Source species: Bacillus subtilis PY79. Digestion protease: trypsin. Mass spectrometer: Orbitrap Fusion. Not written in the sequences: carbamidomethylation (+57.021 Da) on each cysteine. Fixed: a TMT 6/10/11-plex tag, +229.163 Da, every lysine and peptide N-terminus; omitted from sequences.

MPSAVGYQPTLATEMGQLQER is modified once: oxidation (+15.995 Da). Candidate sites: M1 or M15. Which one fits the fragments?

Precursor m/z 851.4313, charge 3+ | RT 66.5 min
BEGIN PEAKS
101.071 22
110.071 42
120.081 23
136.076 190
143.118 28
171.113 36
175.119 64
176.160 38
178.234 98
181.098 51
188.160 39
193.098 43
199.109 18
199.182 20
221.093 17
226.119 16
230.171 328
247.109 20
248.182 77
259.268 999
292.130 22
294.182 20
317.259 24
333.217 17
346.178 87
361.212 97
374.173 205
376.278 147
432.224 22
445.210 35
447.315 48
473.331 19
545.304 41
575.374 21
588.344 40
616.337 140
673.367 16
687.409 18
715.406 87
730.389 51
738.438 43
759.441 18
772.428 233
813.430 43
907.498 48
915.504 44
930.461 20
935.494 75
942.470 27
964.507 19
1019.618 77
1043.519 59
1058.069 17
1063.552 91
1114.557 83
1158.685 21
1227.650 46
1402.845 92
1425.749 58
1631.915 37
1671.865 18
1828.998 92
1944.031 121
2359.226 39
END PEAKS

Supporting ion data: b1 at 361.212, b4 at 616.337 and b6 at 772.428. Fit: M15, not M1. The site of modification is M15; the peptide is MPSAVGYQPTLATEM[+15.9949]GQLQER.

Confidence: 99%
Annotation: 101.071 = immonium Q, 136.076 = immonium Y, 175.119 = y1, 230.171 = whole tag, 333.217 = a1, 361.212 = b1, 432.224 = y3, 545.304 = b3, 588.344 = a4, 616.337 = b4, 673.367 = y5, 687.409 = a5, 715.406 = b5, 730.389 = y6, 772.428 = b6, 813.430 = y7-CH4SO, 907.498 = a7, 935.494 = b7, 942.470 = y8-CH4SO, 1043.519 = y9-CH4SO, 1063.552 = b8, 1114.557 = y10-CH4SO, 1227.650 = y11-CH4SO, 1425.749 = y13-CH4SO